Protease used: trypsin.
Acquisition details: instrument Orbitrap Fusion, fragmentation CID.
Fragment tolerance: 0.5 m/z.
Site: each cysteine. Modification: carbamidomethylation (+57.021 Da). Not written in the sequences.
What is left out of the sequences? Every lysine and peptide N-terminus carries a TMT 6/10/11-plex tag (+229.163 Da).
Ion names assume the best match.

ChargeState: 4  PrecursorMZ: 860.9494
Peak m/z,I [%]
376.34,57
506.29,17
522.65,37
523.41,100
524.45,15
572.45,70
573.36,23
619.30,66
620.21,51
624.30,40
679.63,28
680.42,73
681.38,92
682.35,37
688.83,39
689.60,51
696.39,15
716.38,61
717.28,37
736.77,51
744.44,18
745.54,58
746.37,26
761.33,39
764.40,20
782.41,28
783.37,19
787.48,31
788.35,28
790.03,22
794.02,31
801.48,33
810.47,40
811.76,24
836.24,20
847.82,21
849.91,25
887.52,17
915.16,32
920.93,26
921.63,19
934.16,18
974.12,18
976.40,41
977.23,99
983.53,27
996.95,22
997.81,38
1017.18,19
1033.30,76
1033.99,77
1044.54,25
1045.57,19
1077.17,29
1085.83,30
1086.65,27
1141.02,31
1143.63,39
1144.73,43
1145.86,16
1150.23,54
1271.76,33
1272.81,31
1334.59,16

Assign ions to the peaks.
376.34 -> y1+ +K, 523.41 -> y2+ +F, 624.30 -> y3+ +T, 681.38 -> y4+ +G, 782.41 -> y5+ +T, 688.83 -> y11++, 745.54 -> y12++ +L, 1085.83 -> y17++, 506.29 -> b2+ +FE, 619.30 -> b3+ +L, 716.38 -> b4+ +P, 787.48 -> b5+ +A, 1044.54 -> b7+ +QE, 1143.63 -> b8+ +V, 790.03 -> b11++ +QCF, 976.40 -> b14++ +DEE, 1033.30 -> b15++ +L, 764.40 -> y5-H2O+, 887.52 -> a6+, 1271.76 -> b20-H2O++ or b9+, 524.45 -> y2+ isotope, 682.35 -> y4+ isotope, 717.28 -> b4+ isotope, 1045.57 -> b7+ isotope

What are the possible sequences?
* FELPAQEVQCFDEELPGDLLVTGTFK (99%)

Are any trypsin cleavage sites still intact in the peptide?
No, none.